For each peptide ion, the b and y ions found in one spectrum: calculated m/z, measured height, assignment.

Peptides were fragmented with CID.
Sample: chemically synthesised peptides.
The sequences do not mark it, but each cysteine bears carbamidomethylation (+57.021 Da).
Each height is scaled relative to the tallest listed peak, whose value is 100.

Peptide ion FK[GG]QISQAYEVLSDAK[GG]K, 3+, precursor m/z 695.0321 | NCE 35
662.3468 | 100% y5
775.4308 | 56% y6
654.8328 | 44% b10++
605.2986 | 38% b9++
575.3148 | 32% y4
968.9918 | 25% b15++
874.4993 | 23% y7
847.9229 | 22% b14++
683.3541 | 21% y11++
631.3562 | 20% b4
1003.5419 | 16% y8
460.2878 | 15% y3
917.4839 | 15% b7
390.2136 | 12% b2
718.3882 | 11% b5
812.4043 | 11% b13++
518.2722 | 10% b3
619.3248 | 10% y10++
754.8908 | 10% b12++
540.7773 | 8% b8++
711.3748 | 8% b11++
726.8701 | 8% y12++
846.4468 | 8% b6
389.2507 | 7% y2
783.4121 | 7% y13++
1080.5472 | 7% b8
459.2456 | 6% b7++
583.8062 | 6% y9++
1209.5898 | 6% b9
437.7533 | 5% y7++
502.2746 | 5% y8++
1308.6583 | 5% b10
1166.6052 | 4% y9
388.2191 | 3% y6++
968.5104 | 3% y15++
259.6397 | 2% b3++
316.1818 | 2% b4++
359.6978 | 2% b5++
1237.6423 | 2% y10
288.1610 | 1% y4++
423.7271 | 1% b6++

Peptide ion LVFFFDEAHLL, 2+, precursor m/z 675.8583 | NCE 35
619.3162 | 100% y10++
610.3110 | 20% b10++
569.7820 | 13% y9++
1138.5568 | 12% y9
654.3650 | 11% b5
844.4199 | 8% y7
991.4883 | 6% y8
553.7689 | 5% b9++
582.3246 | 5% y5
697.3515 | 5% y6
1106.5305 | 3% b9
213.1598 | 2% b2
360.2282 | 2% b3
507.2966 | 2% b4
769.3920 | 2% b6
969.4716 | 2% b8
1219.6146 | 2% b10
382.2449 | 1% y3
453.2820 | 1% y4

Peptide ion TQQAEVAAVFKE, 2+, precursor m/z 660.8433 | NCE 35
1091.5731 | 100% y10
898.4629 | 82% b9
423.2238 | 76% y3
963.5146 | 65% y9
276.1554 | 59% y2
593.3293 | 59% y5
1045.5312 | 53% b10
429.2092 | 47% b4
522.2922 | 41% y4
358.1721 | 35% b3
799.3945 | 35% b8
892.4775 | 35% y8
587.3168 | 29% b11++
763.4349 | 29% y7
230.1135 | 24% b2
558.2518 | 18% b5
728.3574 | 18% b7
446.7424 | 12% y8++
546.2902 | 12% y10++
610.3195 | 12% y11++

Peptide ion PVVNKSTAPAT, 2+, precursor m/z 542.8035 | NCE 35
888.4785 | 100% y9
483.2744 | 53% b10++
789.4101 | 32% y8
197.1284 | 25% b2
296.1969 | 13% b3
410.2398 | 10% b4
460.2402 | 10% y5
675.3672 | 7% y7
965.5414 | 7% b10
987.5469 | 7% y10
269.6710 | 6% b5++
625.3668 | 6% b6
494.2771 | 5% y10++
395.2087 | 4% y8++
447.7558 | 4% b9++
797.4516 | 3% b8
288.1554 | 2% y3
399.2294 | 1% b8++
444.7429 | 1% y9++

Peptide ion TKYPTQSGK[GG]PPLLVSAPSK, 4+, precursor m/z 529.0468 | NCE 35
509.2840 | 100% b13+++
763.4223 | 57% b13++
489.2667 | 50% y5
588.3351 | 34% y6
628.6790 | 32% y17+++
706.8802 | 32% b12++
697.9037 | 28% y13++
471.5893 | 23% b12+++
701.4192 | 20% y7
490.2660 | 17% b4
351.2133 | 15% y7++
465.6049 | 13% y13+++
542.3068 | 13% b14+++
294.6712 | 11% y6++
402.2347 | 9% y4
504.8080 | 9% y10++
360.1898 | 8% b6++
508.2911 | 8% y14+++
571.3174 | 8% b15+++
331.1976 | 7% y3
230.1499 | 6% b2
403.7058 | 5% b7++
553.2855 | 5% b9++
654.3877 | 5% y12++
671.3774 | 5% y18+++
574.3246 | 4% y16+++
591.3137 | 4% b5
393.2133 | 3% b3
433.8946 | 3% b11+++
456.2816 | 3% y9++
650.3382 | 3% b11++
719.3723 | 3% b6
812.4568 | 3% y15++
245.1370 | 2% y5++
401.5436 | 2% b10+++
436.5942 | 2% y12+++
594.9965 | 2% b16+++
625.8770 | 2% y11++
656.3581 | 2% b18+++
761.9330 | 2% y14++
814.5033 | 2% y8
1008.6088 | 2% y10
296.1605 | 1% b5++
407.7553 | 1% y8++
417.5871 | 1% y11+++
432.2165 | 1% b8++
601.8118 | 1% b10++
627.3474 | 1% b17+++

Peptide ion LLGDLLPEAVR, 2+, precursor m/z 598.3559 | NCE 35
571.3198 | 100% y5
625.3920 | 50% b6
969.5364 | 50% y9
684.4039 | 35% y6
512.3079 | 24% b5
797.4880 | 15% y7
399.2238 | 14% b4
227.1754 | 9% b2
541.8138 | 8% y10++
485.2718 | 3% y9++
912.5149 | 3% y8
1021.5928 | 3% b10
286.1635 | 2% y5++
345.2245 | 2% y3
474.2671 | 2% y4
722.4447 | 2% b7
284.1969 | 1% b3
851.4873 | 1% b8
922.5244 | 1% b9
1082.6205 | 1% y10

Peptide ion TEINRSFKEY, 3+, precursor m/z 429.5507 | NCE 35
528.7773 | 100% y8++
231.0975 | 18% b2
593.2986 | 13% y9++
472.2352 | 10% y7++
553.2855 | 2% b9++
182.0812 | 1% y1

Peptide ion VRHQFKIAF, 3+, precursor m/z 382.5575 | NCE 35
377.2183 | 100% y6++
166.0863 | 78% y1
490.7931 | 66% b8++
393.2357 | 28% b3
455.2745 | 19% b7++
261.1508 | 16% b4++
197.1215 | 11% b3++
256.1768 | 11% b2
625.3708 | 11% y5
237.1234 | 10% y2
478.3024 | 10% y4
239.6548 | 9% y4++
350.2074 | 9% y3
445.7478 | 8% y7++
313.1891 | 7% y5++
398.7325 | 7% b6++
523.7983 | 7% y8++
521.2943 | 6% b4
668.3627 | 6% b5
334.6850 | 4% b5++
753.4294 | 2% y6
796.4576 | 1% b6

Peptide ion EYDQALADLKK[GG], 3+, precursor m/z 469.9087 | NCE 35
344.7030 | 100% y5++
401.2451 | 98% y6++
436.7636 | 87% y7++
309.1845 | 49% y4++
558.3064 | 31% y9++
574.2852 | 25% b10++
500.7929 | 22% y8++
688.3988 | 22% y5
408.1401 | 19% b3
617.3617 | 19% y4
251.6710 | 14% y3++
502.3347 | 11% y3
607.2358 | 10% b5
389.2507 | 8% y2
639.8381 | 8% y10++
261.1557 | 7% y1
720.3199 | 6% b6
195.1290 | 4% y2++
536.1987 | 2% b4
872.5200 | 2% y7
293.1132 | 1% b2
791.3570 | 1% b7
906.3840 | 1% b8

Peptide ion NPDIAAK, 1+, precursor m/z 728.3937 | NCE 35
517.2980 | 100% y5
402.2711 | 99% y4
511.2511 | 83% b5
582.2882 | 83% b6
440.2140 | 61% b4
614.3508 | 48% y6
289.1870 | 40% y3
327.1299 | 17% b3
212.1030 | 6% b2
218.1499 | 5% y2

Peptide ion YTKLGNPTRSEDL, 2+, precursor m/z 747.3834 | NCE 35
681.8361 | 100% b12++
988.4694 | 70% y9
817.4050 | 53% y7
615.3279 | 47% y11++
1101.5535 | 36% y10
506.2973 | 21% b4
624.3226 | 20% b11++
677.3617 | 20% b6
931.4479 | 15% y8
665.8517 | 11% y12++
1031.5632 | 8% b9
393.2133 | 6% b3
563.3188 | 6% b5
619.3046 | 5% y5
720.3522 | 5% y6
1229.6484 | 5% y11
516.2853 | 3% b9++
559.8013 | 3% b10++
265.1183 | 2% b2
463.2035 | 2% y4
875.4622 | 2% b8
1118.5953 | 2% b10
247.1288 | 1% y2

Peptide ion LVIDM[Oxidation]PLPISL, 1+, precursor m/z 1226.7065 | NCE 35
1008.5798 | 100% b9
798.4430 | 86% b7
639.4076 | 41% y6
1095.6118 | 40% b10
685.3589 | 19% b6
786.4430 | 12% y7
895.4957 | 12% b8
1014.5540 | 12% y9
429.2708 | 11% y4
901.4699 | 8% y8
588.3062 | 6% b5
1113.6224 | 2% y10

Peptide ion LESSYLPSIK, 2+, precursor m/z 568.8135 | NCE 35
894.4931 | 100% y8
444.2816 | 31% y4
243.1339 | 30% b2
557.3657 | 17% y5
720.4291 | 15% y6
693.3454 | 14% b6
807.4611 | 12% y7
330.1660 | 5% b3
580.2613 | 4% b5
447.7502 | 3% y8++
1023.5357 | 3% y9
417.1980 | 2% b4
877.4302 | 2% b8
990.5142 | 2% b9
347.2289 | 1% y3